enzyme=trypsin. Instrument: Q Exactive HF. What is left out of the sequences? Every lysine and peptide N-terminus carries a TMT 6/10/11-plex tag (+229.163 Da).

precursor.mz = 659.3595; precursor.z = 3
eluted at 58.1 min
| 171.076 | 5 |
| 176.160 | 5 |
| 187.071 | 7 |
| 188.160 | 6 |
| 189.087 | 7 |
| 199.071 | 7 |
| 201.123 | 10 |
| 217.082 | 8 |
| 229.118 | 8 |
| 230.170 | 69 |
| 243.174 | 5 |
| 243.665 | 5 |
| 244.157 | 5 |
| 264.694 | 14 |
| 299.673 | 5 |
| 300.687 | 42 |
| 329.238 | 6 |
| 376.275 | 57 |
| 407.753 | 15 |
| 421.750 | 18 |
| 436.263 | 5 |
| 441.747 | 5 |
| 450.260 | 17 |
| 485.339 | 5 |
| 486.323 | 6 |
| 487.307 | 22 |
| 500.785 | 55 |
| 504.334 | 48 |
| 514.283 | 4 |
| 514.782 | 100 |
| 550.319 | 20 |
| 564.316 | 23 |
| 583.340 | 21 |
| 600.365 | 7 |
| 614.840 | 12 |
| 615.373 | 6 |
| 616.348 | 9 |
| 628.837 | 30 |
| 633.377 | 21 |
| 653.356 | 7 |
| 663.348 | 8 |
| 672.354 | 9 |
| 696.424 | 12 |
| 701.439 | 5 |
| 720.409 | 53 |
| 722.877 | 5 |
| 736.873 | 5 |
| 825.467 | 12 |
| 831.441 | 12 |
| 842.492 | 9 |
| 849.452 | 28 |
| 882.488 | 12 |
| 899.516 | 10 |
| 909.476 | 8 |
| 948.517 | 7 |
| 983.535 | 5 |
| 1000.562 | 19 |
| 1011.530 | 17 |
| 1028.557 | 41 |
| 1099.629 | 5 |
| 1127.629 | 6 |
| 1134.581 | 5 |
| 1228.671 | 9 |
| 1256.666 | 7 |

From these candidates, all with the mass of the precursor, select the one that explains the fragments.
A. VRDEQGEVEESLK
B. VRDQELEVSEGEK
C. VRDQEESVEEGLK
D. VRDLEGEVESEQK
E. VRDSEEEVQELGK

VRDLEGEVESEQK, choice D. The counts of b and y ions that match are 6 for A, 6 for B, 6 for C, 24 for D and 6 for E.

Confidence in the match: very strong, 99%
Assigned peaks:
187.071 → internal-EG
189.087 → internal-ES-CO
199.071 → internal-ES-H2O
201.123 → internal-DL-CO
217.082 → internal-ES
229.118 → internal-DL
230.170 → intact tag
243.174 → b2++
244.157 → y2-NH3++
300.687 → b3++
329.238 → b1
376.275 → y1
421.750 → b5++
441.747 → b6-NH3++
450.260 → b6++
485.339 → b2
486.323 → y2-H2O
487.307 → y2-NH3
504.334 → y2
514.782 → b7++
564.316 → b8++
583.340 → b3-NH3
600.365 → b3
616.348 → y3-NH3
628.837 → b9++
633.377 → y3
653.356 → parent-H2O+++
663.348 → b10-H2O++
672.354 → b10++
696.424 → b4-NH3
720.409 → y4
736.873 → b11++
825.467 → b5-NH3
831.441 → y5-H2O
842.492 → b5
849.452 → y5
882.488 → b6-NH3
899.516 → b6
948.517 → y6
1000.562 → a7
1011.530 → b7-NH3
1028.557 → b7
1099.629 → a8
1127.629 → b8
1134.581 → y8
1228.671 → a9
1256.666 → b9